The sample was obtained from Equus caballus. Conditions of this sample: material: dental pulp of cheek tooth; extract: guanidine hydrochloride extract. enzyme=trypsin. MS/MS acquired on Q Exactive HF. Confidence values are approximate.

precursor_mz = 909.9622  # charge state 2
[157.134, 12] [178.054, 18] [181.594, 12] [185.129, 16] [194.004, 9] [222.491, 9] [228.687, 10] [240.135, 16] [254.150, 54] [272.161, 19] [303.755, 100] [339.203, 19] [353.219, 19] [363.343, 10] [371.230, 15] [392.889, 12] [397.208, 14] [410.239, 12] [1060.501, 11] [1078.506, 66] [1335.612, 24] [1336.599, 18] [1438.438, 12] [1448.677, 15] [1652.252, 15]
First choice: LASVLGAEPALDSEMTSK
Match confidence: highly likely
Mods: none | Monoisotopic mass: 1817.9081 Da | Explained intensity: 47% | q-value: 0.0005 | Source protein: Dipeptidyl peptidase 3 (DPP3, F6TNY4) | Neutral mass: 1817.910 Da
Peak assignments: a2 157.134, b2 185.129, b3-H2O 254.150, b3 272.161, b4-H2O 353.219, b4 371.230, PALD internal 397.208, y10-H2O 1060.501, y10 1078.506, y13 1335.612